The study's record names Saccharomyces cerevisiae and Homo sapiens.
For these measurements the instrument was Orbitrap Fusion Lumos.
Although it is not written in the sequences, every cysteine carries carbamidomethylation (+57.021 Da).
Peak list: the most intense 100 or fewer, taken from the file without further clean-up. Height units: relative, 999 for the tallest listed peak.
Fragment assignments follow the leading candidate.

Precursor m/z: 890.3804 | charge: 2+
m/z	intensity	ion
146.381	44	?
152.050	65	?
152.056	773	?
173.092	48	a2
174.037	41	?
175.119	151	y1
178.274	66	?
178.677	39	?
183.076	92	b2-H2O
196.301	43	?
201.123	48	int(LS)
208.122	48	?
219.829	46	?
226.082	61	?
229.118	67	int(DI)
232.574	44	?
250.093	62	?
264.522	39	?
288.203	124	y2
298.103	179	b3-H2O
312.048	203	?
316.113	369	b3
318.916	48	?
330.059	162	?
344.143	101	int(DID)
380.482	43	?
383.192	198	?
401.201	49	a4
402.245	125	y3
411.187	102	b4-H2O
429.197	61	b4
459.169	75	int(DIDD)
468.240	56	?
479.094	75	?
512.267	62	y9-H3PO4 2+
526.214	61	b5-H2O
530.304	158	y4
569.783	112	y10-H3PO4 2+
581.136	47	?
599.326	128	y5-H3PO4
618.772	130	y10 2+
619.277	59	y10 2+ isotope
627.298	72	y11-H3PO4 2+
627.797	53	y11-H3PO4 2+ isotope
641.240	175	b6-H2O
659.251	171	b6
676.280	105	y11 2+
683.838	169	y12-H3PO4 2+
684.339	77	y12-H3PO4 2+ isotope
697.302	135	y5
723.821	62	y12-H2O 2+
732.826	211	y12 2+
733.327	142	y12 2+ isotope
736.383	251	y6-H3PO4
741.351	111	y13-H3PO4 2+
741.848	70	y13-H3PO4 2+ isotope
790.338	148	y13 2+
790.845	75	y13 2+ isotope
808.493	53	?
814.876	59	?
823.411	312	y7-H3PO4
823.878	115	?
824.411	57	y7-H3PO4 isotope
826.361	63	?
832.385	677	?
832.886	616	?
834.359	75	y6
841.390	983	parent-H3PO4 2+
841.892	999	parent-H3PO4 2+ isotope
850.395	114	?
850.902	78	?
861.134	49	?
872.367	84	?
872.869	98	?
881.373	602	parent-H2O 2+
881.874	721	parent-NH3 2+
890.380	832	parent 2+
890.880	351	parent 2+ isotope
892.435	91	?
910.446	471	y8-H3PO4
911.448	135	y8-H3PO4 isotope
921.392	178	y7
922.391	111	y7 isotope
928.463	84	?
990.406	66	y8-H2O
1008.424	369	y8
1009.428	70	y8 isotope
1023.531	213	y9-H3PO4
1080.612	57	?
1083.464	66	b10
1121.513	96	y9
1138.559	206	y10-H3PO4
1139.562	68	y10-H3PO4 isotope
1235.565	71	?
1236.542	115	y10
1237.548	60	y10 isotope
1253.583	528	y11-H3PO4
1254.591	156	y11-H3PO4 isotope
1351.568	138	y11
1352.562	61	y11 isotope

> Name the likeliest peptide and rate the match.
EADIDDLSSHS(ph)QNLR
Probability: 0.99

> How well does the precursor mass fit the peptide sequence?
The calculated m/z is 890.3809, so the error is -0.6 ppm.

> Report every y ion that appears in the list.
y1, y2, y3, y4, y5, y6, y7, y8, y9, y10, y11, y12 and y13.

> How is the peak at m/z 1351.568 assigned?
The peak at m/z 1351.568 belongs to y11, i.e. the last 11 residues (DDLSSHSQNLR), charge 1+.

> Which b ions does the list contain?
b3, b4, b6 and b10.